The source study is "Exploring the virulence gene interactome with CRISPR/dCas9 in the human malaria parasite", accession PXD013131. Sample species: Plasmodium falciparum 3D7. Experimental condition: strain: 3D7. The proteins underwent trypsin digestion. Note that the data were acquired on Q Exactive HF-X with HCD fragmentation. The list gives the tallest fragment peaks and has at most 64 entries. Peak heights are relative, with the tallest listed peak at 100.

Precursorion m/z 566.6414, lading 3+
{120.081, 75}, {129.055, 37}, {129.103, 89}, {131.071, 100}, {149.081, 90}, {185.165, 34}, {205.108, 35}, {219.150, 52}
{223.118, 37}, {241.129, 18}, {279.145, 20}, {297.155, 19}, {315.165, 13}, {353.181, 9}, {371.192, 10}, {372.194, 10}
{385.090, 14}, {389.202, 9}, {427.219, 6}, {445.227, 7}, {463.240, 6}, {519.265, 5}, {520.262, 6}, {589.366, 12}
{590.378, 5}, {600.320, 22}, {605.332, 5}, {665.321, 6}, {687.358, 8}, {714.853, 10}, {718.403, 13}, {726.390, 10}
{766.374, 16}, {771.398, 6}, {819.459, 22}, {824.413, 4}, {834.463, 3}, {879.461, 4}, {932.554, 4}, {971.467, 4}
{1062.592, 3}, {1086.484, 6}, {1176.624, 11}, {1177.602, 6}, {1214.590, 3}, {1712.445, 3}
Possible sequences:
#1 FVFKDEITESNIKK (confidence 90%)
Mods: none
Monoisotopic mass: 1696.9036 Da
Error: -0.7 ppm
Explained intensity: 38%
Bonds covered: 6 of 13
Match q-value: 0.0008
Protein: Thioredoxin-like mero protein (PF3D7_1104400, Q8IIV8)
Location: 130-143
Neutral mass: 1696.902 Da
Order not shown by the fragments: F1-V2, F3-K4, D5-E6, S10-K14
Explained peaks: 120.081: immonium F; 129.103: y1-H2O; 219.150: a2; 297.155: SNI-H2O internal; 315.165: SNI internal; 589.366: y5; 718.403: y6; 726.390: y12^2; 766.374: b6; 819.459: y7; 879.461: b7; 932.554: y8; 1176.624: y10